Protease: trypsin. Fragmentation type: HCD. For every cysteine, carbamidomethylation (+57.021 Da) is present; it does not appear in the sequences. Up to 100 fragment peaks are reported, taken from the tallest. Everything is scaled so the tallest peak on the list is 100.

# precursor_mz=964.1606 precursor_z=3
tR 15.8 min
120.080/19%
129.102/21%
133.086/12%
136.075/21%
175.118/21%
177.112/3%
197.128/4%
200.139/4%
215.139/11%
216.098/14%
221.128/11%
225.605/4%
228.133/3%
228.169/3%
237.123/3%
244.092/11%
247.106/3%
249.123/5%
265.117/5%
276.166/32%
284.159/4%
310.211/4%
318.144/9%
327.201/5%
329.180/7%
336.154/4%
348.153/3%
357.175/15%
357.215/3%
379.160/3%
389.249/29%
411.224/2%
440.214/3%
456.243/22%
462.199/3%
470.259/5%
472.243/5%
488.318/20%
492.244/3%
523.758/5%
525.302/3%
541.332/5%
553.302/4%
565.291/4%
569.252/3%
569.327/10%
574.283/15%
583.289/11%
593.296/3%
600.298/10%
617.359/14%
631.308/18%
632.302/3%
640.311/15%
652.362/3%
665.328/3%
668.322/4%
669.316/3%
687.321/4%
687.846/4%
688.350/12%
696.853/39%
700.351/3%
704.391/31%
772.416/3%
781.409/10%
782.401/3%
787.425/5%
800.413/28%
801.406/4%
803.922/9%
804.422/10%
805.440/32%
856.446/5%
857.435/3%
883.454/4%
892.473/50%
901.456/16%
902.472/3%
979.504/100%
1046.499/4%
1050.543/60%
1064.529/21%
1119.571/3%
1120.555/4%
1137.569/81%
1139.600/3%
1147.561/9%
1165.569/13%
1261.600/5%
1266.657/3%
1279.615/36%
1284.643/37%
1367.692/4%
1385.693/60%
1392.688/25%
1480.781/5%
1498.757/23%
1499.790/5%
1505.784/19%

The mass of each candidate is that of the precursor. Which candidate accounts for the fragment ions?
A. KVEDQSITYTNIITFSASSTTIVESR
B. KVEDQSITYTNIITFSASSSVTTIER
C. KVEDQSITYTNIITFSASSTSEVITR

KVEDQSITYTNIITFSASSTSEVITR, choice C.

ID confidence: almost certain
Fragment ions: F immonium (120.080) | Y immonium (136.075) | y1 (175.118) | IT-H2O internal (197.128) | NI-CO internal (200.139) | IT internal (215.139) | QS internal (216.098) | TF-CO internal (221.128) | NI internal (228.133) | b2 (228.169) | TY-CO internal (237.123) | DQ internal (244.092) | TY-H2O internal (247.106) | TF internal (249.123) | TY internal (265.117) | y2 (276.166) | TFS-H2O internal (318.144) | QSI internal (329.180) | TFS internal (336.154) | b3 (357.215) | YTN internal (379.160) | y3 (389.249) | b4 (472.243) | y4 (488.318) | YTNI internal (492.244) | b9-H2O^2 (523.758) | b10-H2O^2 (574.283) | b10^2 (583.289) | b5 (600.298) | y5 (617.359) | b11-H2O^2 (631.308) | b11^2 (640.311) | b6-H2O (669.316) | b6 (687.321) | b12-H2O^2 (687.846) | b12^2 (696.853) | y6 (704.391) | a7 (772.416) | b7-H2O (782.401) | y7-H2O (787.425) | b7 (800.413) | b14^2 (803.922) | b14^2 isotope (804.422) | y7 (805.440) | b8-H2O (883.454) | y8 (892.473) | b8 (901.456) | y9 (979.504) | b9-H2O (1046.499) | y10 (1050.543) | b9 (1064.529) | y11-H2O (1119.571) | y11-NH3 (1120.555) | y11 (1137.569) | b10-H2O (1147.561) | b10 (1165.569) | b11-H2O (1261.600) | b11 (1279.615) | y12 (1284.643) | y13-H2O (1367.692) | y13 (1385.693) | b12 (1392.688) | y14-H2O (1480.781) | y14 (1498.757) | b13 (1505.784)